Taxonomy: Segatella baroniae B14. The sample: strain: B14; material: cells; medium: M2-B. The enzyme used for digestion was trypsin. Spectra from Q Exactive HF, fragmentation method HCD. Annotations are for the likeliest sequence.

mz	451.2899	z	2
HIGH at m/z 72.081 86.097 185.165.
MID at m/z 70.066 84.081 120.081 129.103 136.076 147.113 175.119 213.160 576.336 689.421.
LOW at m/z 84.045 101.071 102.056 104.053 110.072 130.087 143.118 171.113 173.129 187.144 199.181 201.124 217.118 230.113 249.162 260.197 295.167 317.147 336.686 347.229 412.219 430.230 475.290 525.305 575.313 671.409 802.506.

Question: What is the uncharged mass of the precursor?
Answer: The calculation (m/z − 1.00728) × 2 returns 900.565 Da.

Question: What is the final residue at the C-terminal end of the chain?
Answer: Lysine, K.

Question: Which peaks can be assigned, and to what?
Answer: 147.113 is y1 +K, 260.197 is y2 +I, 347.229 is y3 +S, 475.290 is y4 +Q, 576.336 is y5 +T, 689.421 is y6 +I, 802.506 is y7 +L, 213.160 is b2 +VL, 129.103 is y1-H2O, 130.087 is y1-NH3, 671.409 is y6-H2O, 185.165 is a2, 173.129 is SI-CO internal, 201.124 is SI internal, 230.113 is TQ internal, 317.147 is TQS internal, 430.230 is ITQS internal, 72.081 is V immonium, 84.045 is Q-NH3 immonium, 84.081 is K-NH3 immonium, 86.097 is L/I immonium, 101.071 is Q immonium

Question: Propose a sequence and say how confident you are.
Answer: VLITQSIK
Assignment confidence: 99%